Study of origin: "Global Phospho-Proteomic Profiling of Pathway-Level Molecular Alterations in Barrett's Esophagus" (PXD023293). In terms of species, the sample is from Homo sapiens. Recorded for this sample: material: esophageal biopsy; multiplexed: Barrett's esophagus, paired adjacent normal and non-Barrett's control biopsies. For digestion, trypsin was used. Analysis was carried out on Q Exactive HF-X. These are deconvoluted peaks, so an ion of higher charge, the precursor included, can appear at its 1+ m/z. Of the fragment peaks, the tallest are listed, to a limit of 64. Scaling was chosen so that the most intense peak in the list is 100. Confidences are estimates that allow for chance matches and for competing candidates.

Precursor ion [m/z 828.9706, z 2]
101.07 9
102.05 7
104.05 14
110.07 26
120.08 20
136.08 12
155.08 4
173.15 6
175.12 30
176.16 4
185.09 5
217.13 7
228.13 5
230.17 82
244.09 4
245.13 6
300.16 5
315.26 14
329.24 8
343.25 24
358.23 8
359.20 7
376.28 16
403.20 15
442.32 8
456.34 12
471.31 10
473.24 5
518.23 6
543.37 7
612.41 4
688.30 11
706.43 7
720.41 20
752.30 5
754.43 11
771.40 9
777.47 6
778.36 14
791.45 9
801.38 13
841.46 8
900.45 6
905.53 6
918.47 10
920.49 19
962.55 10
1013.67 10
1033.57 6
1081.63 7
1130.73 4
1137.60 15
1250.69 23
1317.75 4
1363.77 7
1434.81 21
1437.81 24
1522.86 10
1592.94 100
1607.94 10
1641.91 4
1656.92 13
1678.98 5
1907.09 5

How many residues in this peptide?
Residues: 12.

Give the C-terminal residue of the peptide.
Arginine, symbol R.

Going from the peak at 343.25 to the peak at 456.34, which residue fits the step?
The interval measures 113.09 and matches leucine or isoleucine (L/I), residue mass 113.08.

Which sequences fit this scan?
(tmt)-IISYAQGFM(ox)LLR
How sure: 99%
Other possibilities: nothing close

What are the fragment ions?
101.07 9 immonium Q
102.05 7 n/a
104.05 14 immonium M
110.07 26 n/a
120.08 20 immonium F
136.08 12 immonium Y
155.08 4 n/a
173.15 6 n/a
175.12 30 y1
176.16 4 n/a
185.09 5 n/a
217.13 7 n/a
228.13 5 n/a
230.17 82 whole tag
244.09 4 n/a
245.13 6 n/a
300.16 5 n/a
315.26 14 a1
329.24 8 n/a
343.25 24 b1
358.23 8 n/a
359.20 7 n/a
376.28 16 n/a
403.20 15 n/a
442.32 8 n/a
456.34 12 b2
471.31 10 n/a
473.24 5 n/a
518.23 6 n/a
543.37 7 b3
612.41 4 n/a
688.30 11 n/a
706.43 7 b4
720.41 20 n/a
752.30 5 n/a
754.43 11 n/a
771.40 9 n/a
777.47 6 b5
778.36 14 n/a
791.45 9 n/a
801.38 13 n/a
841.46 8 n/a
900.45 6 n/a
905.53 6 b6
918.47 10 n/a
920.49 19 n/a
962.55 10 b7
1013.67 10 n/a
1033.57 6 n/a
1081.63 7 n/a
1130.73 4 n/a
1137.60 15 y10-CH4SO
1250.69 23 y11-CH4SO
1317.75 4 n/a
1363.77 7 n/a
1434.81 21 n/a
1437.81 24 n/a
1522.86 10 n/a
1592.94 100 n/a
1607.94 10 n/a
1641.91 4 n/a
1656.92 13 n/a
1678.98 5 n/a
1907.09 5 n/a

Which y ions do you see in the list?
y1.